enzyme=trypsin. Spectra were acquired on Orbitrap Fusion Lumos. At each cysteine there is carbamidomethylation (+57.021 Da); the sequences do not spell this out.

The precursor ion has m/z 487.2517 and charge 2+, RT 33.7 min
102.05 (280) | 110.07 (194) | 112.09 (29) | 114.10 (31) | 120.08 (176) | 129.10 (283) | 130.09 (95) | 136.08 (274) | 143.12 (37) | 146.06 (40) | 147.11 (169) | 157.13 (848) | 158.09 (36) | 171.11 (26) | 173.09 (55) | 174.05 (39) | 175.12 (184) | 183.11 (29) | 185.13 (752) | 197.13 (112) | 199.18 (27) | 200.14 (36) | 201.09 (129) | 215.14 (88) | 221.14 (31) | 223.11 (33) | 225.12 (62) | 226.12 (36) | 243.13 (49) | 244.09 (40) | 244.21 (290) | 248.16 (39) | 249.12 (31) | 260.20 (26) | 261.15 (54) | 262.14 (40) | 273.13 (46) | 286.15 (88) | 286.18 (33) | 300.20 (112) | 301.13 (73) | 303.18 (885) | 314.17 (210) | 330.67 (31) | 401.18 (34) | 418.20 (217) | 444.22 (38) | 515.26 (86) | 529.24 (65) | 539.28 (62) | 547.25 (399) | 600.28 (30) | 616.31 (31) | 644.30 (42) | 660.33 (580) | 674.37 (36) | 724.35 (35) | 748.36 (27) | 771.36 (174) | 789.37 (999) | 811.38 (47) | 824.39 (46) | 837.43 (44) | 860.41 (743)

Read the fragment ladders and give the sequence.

Precursor (2+) at m/z 487.2517: neutral mass 972.489 Da.

y ions, from the C-terminus, starting at water plus a proton (19.018):
y1 175.12: +156.10 = R
y2 303.18: +128.06 = Q
y3 418.20: +115.02 = D
y4 547.25: +129.05 = E
y5 660.33: +113.08 = L/I
y6 789.37: +129.04 = E
y7 860.41: +71.04 = A
Gap from the last y ion to MH+: 113.09 = L/I

b fragments, read from the N-terminus, starting with one proton (1.007):
b2 185.13: +184.12 = tentatively A + L/I, order unknown
b3 314.17: +129.04 = E

Peptide match LAELEDQR; calc. mass 972.488 Da. Caveat: nothing in these steps tells L from I.

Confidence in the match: 99%
What each peak is: y1 (175.12), y2 (303.18), y3 (418.20), y4 (547.25), y5 (660.33), y5++ (330.67), y6 (789.37), y7 (860.41), b2 (185.13), b3 (314.17), y1-NH3 (158.09), y2-NH3 (286.15), y3-NH3 (401.18), y4-H2O (529.24), y6-H2O (771.36), a2 (157.13), a3 (286.18), int AE-CO (173.09), int AE (201.09), int EL-CO (215.14), int EL-H2O (225.12), int EL (243.13), int DQ (244.09), E immonium (102.05), R-NH3 immonium (112.09)